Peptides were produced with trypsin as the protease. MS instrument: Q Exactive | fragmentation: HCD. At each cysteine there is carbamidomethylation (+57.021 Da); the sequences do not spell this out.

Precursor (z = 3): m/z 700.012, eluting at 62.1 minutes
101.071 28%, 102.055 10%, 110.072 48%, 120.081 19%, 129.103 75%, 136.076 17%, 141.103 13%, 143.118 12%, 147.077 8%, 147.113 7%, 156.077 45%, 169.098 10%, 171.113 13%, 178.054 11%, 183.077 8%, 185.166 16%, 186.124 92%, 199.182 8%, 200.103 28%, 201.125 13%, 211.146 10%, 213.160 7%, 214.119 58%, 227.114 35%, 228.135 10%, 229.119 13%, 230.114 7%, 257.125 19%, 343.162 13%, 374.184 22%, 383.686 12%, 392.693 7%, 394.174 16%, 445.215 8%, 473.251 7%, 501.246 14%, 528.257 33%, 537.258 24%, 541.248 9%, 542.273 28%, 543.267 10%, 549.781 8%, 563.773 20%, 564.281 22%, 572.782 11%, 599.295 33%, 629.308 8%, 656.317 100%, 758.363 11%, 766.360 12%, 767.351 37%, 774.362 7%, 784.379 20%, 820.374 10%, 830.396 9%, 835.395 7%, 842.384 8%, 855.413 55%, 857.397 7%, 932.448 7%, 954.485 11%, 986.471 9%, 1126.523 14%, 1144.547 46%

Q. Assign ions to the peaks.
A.
y(1) +H 156.08
y(2) +A 227.11
y(3) +F 374.18
y(4) +A 445.22
y(5) +P 542.27
y(6) +G 599.30
y(7) +G 656.32
y(8) +Q 784.38
y(8)(2+) 392.69
y(9) +A 855.41
y(10) +V 954.49
b(2) +NV 214.12
b(3) +E 343.16
b(7) 758.36
b(9) +LD 986.47
b(10)(2+) +S 537.26
b(11) +A 1144.55
b(11)(2+) 572.78
y(8)-NH3 767.35
b(10)-H2O(2+) 528.26
b(11)-H2O 1126.52
b(11)-H2O(2+) 563.77
a(2) 186.12
internal PA-CO 141.10
internal AV-CO 143.12
internal PA 169.10
internal AV 171.11
internal AQ 200.10
internal VE-CO 201.13
internal VE 229.12
internal AQG 257.13
immonium Q 101.07
immonium E 102.06
immonium H 110.07
immonium F 120.08

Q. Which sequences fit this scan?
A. NVESKAELDSAVAQGGPAFAH
Est. probability: 99%
Lower-ranked matches: none in contention

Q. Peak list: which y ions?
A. y1, y2, y3, y4, y5, y6, y7, y8, y9 and y10.

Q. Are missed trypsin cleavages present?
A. Cleavage was missed after K5, for a total of 1.

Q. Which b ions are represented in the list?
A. b2, b3, b7, b9, b10 and b11.